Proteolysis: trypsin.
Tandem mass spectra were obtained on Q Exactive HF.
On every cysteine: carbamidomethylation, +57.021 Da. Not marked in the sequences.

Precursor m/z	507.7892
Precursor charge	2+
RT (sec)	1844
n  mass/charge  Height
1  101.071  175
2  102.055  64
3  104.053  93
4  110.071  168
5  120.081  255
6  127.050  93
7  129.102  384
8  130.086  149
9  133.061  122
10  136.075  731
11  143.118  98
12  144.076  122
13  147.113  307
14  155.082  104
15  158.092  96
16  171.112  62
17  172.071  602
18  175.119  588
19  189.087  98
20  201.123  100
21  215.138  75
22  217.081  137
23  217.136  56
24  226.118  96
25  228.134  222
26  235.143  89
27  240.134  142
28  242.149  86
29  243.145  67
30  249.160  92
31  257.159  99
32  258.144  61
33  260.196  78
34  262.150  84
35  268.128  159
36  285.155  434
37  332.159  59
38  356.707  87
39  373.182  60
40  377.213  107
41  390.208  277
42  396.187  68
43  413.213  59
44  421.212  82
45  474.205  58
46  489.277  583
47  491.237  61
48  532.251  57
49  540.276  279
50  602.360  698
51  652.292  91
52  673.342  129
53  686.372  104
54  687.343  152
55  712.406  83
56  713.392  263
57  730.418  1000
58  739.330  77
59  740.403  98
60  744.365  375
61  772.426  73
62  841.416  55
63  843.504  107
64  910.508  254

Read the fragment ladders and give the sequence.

For the precursor at m/z 507.7892 in charge state 2+, the neutral mass is 1013.564 Da.

The y ions, taken from the C-terminus, build up from water plus a proton (19.018):
y1 175.119: +156.101 = R
y2 262.150: +87.031 = S
y3 390.208: +128.058 = Q
y4 489.277: +99.069 = V
y5 602.360: +113.083 = L/I
y6 730.418: +128.058 = Q
y7 843.504: +113.086 = L/I
What remains between the final y ion and the whole peptide (MH+)? 171.07 = a gap (could be G + N, in either order)

From a start of one proton (1.007), the b ions read from the N-terminal end:
b2 172.071: +171.064 = a gap (could be G + N, in either order)
b3 285.155: +113.084 = L/I
b4 413.213: +128.058 = Q

Reading, N- to C-terminus: [171.064 Da]LQLVQSR (unresolved stretches are given as masses). Each L may be isoleucine.

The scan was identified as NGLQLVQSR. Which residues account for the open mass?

NG accounts for the 171.064 gap (calc. 171.064).
Total: 1013.562 Da calculated, 1013.564 Da from the precursor.

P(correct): 99%
Fragment annotation:
m/z 175.119: y1
m/z 262.150: y2
m/z 390.208: y3
m/z 489.277: y4
m/z 602.360: y5
m/z 730.418: y6
m/z 843.504: y7
m/z 172.071: b2
m/z 285.155: b3
m/z 413.213: b4
m/z 158.092: y1-17
m/z 373.182: y3-17
m/z 712.406: y6-18
m/z 713.392: y6-17
m/z 356.707: y6-18^2
m/z 268.128: b3-17
m/z 396.187: b4-17
m/z 144.076: a2
m/z 257.159: a3
m/z 143.118: int(GL-28)
m/z 171.112: int(GL)
m/z 228.134: int(VQ)
m/z 242.149: int(LQ)
m/z 101.071: imm Q
Probable second peptide in the scan: DGPGFYTTR (2+, m/z 507.24): y3 377.213, y4 540.276, y5 687.343, y6 744.365, y7 841.416